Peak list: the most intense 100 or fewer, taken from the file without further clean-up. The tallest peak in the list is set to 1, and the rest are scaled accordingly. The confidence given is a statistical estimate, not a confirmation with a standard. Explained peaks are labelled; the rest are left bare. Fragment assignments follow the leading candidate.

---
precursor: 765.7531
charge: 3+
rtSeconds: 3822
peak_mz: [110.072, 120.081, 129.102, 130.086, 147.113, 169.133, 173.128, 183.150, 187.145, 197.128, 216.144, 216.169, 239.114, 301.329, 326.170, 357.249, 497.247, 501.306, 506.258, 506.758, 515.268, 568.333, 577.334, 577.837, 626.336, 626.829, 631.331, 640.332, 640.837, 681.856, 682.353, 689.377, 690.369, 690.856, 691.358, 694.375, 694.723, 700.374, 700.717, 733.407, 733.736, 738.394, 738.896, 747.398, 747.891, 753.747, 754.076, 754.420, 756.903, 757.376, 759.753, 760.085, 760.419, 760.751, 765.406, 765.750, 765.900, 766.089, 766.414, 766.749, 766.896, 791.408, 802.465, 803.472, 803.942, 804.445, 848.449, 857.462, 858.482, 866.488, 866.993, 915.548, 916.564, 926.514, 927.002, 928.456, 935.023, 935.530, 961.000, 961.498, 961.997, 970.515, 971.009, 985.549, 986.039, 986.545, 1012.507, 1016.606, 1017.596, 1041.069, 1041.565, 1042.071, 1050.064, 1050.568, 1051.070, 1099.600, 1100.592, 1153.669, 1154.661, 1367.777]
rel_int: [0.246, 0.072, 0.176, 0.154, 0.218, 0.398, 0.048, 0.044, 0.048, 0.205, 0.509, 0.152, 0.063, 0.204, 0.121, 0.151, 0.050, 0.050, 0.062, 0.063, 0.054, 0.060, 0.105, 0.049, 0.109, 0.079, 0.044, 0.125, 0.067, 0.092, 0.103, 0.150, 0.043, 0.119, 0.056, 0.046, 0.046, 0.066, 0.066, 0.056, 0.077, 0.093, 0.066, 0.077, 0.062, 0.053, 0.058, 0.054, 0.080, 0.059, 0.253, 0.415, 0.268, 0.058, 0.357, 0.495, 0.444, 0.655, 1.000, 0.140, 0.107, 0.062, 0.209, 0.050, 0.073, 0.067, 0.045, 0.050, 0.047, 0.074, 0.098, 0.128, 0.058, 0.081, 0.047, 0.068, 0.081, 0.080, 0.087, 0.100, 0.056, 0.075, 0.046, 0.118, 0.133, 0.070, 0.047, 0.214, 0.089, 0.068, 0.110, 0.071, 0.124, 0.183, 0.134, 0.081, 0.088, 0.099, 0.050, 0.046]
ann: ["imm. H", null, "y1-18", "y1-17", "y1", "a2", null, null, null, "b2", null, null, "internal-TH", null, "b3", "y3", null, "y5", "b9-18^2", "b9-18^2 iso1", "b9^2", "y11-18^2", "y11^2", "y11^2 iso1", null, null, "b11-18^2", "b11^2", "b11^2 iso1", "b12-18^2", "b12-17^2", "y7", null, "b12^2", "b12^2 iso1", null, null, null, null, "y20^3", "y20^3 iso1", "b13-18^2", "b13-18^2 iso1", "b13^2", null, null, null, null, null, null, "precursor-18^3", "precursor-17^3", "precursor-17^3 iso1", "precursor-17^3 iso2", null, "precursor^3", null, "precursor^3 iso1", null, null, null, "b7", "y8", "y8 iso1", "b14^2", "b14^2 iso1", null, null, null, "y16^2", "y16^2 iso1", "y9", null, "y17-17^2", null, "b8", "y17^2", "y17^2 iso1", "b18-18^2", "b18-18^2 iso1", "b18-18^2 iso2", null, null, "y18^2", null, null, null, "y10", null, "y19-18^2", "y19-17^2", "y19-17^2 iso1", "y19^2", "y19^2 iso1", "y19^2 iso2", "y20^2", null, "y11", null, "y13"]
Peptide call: PVETHNLHTLHTILSTGSPLK
Est. probability: 0.99
Competing matches: none in contention
Elemental formula: C102H167N29O31 | Calculated mass: 2294.2383 Da | Precursor error: -0.4 ppm | Share of listed intensity explained: 62% | From protein: Acetoacetyl-CoA synthetase (Aacs, Q9D2R0) | Residues: 395-415 | Measured neutral mass: 2294.237 Da | Order taken from the database: N6-L7, S15-T16, G17-S18, P19-L20

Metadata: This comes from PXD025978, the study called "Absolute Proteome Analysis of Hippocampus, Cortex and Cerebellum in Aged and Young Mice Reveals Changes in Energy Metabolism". The sample originates from Mus musculus. Label-free total protein approach proteomics comparing young (1 month) and aged (22 month) mouse brains. Hippocampus, frontal cortex and cerebellum from five animals per age group were analysed to assess age-related changes in energy metabolism and neurotransmission proteins. Sample conditions: strain: C57BL/10J; extract: SDS lysate, MED FASP LysC and trypsin digest. Proteins were proteolysed with trypsin. These are HCD spectra acquired on Q Exactive HF.